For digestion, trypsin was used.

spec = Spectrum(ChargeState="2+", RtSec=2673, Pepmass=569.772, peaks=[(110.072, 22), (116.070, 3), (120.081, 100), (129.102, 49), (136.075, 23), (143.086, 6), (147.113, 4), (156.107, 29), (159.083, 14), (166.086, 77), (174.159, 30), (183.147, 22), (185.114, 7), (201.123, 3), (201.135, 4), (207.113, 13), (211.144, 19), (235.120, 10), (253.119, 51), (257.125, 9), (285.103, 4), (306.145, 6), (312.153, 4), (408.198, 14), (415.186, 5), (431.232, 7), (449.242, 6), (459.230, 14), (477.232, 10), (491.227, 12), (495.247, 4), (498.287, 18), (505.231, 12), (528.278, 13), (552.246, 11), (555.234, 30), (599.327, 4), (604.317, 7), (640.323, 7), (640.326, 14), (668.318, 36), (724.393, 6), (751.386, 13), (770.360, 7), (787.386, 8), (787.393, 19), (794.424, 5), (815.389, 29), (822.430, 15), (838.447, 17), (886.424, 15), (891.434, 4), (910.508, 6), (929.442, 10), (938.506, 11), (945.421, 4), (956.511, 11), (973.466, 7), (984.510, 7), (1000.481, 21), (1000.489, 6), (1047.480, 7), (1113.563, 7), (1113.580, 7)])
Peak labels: y1 +F = 166.086 | y2 +S = 253.119 | b4 = 408.198 | b5 +M(ox) = 555.234 | b6 +I = 668.318 | b7 +F = 815.389 | b8 +A = 886.424 | y3-H2O = 306.145 | b6-CH4SO = 604.317 | b7-CH4SO = 751.386 | b8-CH4SO = 822.430 | a6 = 640.323 | a7 = 787.393 | imm H = 110.072 | imm F = 120.081
Sequence: NGVHM(ox)IFASF (0.98)
Modifications: oxidation on M5 | Formula: C52H75N13O14S | Backbone bonds with an ion: 6 of 9 | Observed mass: 1137.529 Da